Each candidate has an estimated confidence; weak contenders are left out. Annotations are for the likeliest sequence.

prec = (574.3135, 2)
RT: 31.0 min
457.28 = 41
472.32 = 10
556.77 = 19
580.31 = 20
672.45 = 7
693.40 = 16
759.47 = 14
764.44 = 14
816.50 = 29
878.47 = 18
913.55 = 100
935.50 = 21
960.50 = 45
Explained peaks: 472.32 is y4+ | 672.45 is y6+ | 759.47 is y7+ | 816.50 is y8+ | 913.55 is y9+ | 457.28 is y9++
Proposed sequence: M(+15.99)SPGSSIALLR
Estimated probability: 99%
Other possibilities: none found
PTMs: oxidation on M1 | Mass error: +5.0 ppm | Order not fixed by the main ion series: M1-S2, S6-I7, A8-R11
Another precursor seems to contribute: NPGNALLEYR, charge 2, m/z 573.80; its peaks: 580.31 is y4+ | 693.40 is y5+ | 878.47 is y7+ | 935.50 is y8+

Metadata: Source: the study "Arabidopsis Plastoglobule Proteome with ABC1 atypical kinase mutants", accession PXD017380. Sample organism: Arabidopsis thaliana. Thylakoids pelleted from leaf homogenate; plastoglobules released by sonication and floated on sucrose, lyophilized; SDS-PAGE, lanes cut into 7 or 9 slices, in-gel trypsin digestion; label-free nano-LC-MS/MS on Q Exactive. Sample conditions: strain: Col-0; time: 2.5 weeks growth; medium: soil, 16 hour photoperiod. Enzyme used for proteolysis: trypsin. The measurements were made on Q Exactive.